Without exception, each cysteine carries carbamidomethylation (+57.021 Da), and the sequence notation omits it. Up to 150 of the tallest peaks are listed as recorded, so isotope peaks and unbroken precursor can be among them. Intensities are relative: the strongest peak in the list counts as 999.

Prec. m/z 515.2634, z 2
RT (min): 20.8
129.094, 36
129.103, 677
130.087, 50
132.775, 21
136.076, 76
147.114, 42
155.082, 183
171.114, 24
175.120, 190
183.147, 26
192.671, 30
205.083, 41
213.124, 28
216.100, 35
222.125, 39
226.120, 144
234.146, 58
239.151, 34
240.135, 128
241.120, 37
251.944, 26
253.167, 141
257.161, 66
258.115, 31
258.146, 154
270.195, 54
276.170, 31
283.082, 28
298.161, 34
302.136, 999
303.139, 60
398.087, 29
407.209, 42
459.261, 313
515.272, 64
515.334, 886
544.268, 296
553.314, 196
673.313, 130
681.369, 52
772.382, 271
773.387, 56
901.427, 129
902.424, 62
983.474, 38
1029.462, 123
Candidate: KEVEHMTR
Probability: 0.99
Molecular formula: C42H72N14O14S | Monoisotopic mass: 1028.5073 Da | Source protein: Leucine-rich repeat-containing protein 45 (LRRC45, Q96CN5) | Species: Homo sapiens
Annotated peaks:
175.120  y1
240.135  b2-H2O
241.120  b2-NH3
258.146  b2
276.170  y2
407.209  y3
544.268  y4
673.313  y5
772.382  y6
773.387  y6 isotope
901.427  y7
902.424  y7 isotope

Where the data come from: Sample source (organism): Homo sapiens. Fragmented using HCD.